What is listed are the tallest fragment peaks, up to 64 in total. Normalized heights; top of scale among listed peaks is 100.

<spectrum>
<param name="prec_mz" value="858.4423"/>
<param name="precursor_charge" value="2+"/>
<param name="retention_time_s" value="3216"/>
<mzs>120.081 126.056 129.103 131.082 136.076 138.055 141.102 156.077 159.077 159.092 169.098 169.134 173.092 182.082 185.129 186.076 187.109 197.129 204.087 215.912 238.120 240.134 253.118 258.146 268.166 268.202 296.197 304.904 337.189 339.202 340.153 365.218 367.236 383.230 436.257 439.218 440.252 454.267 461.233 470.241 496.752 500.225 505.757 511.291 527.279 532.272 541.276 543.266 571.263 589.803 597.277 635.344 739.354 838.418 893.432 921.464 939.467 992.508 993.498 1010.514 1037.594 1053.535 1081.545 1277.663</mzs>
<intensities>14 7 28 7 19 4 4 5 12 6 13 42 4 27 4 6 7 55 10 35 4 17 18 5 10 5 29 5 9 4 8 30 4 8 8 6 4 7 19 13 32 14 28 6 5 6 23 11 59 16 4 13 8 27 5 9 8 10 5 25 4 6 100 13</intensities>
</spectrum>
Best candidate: AGAYHAPAVTAAPVVSAY [99%]
PTMs: none; Calculated mass: 1714.8679 Da; Precursor error: +1.3 ppm; Intensity explained: 78%; Bond coverage: 12 of 17; From protein: Uncharacterized protein (HERILL_LOCUS4025, A0A7R8UHX9); Position in protein: 53-70; Protein's organism: Hermetia illucens; Neutral mass: 1714.870 Da; Order not shown by the fragments: A1-H5, P7-A8
Annotation: 131.082 is int. SA-CO, 136.076 is immonium Y, 141.102 is int. AP-CO, 159.077 is int. SA, 169.098 is int. AP, 169.134 is int. PV-CO, 173.092 is int. TA, 182.082 is y1, 187.109 is int. VS, 197.129 is int. PV, 240.134 is int. APA, 253.118 is y2, 258.146 is int. VSA, 268.166 is int. PAV, 296.197 is int. PVV, 339.202 is int. APAV, 340.153 is y3, 367.236 is int. APVV, 383.230 is int. PVVS, 439.218 is y4, 440.252 is int. PAVTA, 454.267 is int. PVVSA, 461.233 is b10-H2O^2, 470.241 is b10^2, 496.752 is b11-H2O^2, 500.225 is b5, 505.757 is b11^2, 511.291 is int. PAVTAA, 532.272 is b12-H2O^2, 541.276 is b12^2, 543.266 is a6, 571.263 is b6, 589.803 is b13^2, 635.344 is y6, 739.354 is b8, 838.418 is b9, 921.464 is b10-H2O, 939.467 is b10, 992.508 is b11-H2O, 1010.514 is b11, 1081.545 is b12, 1277.663 is b14

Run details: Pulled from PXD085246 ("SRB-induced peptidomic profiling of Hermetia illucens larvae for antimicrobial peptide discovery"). Sample from Hermetia illucens. Experimental condition: material: whole larvae; time: fifth-instar larvae, 24 h after challenge; treatment: untreated control; extract: 8 M urea lysate, ultrafiltration filtrate (peptides). The analysis was done without digesting the sample with a protease. Fragmentation was carried out by HCD, with Q Exactive HF-X as the instrument.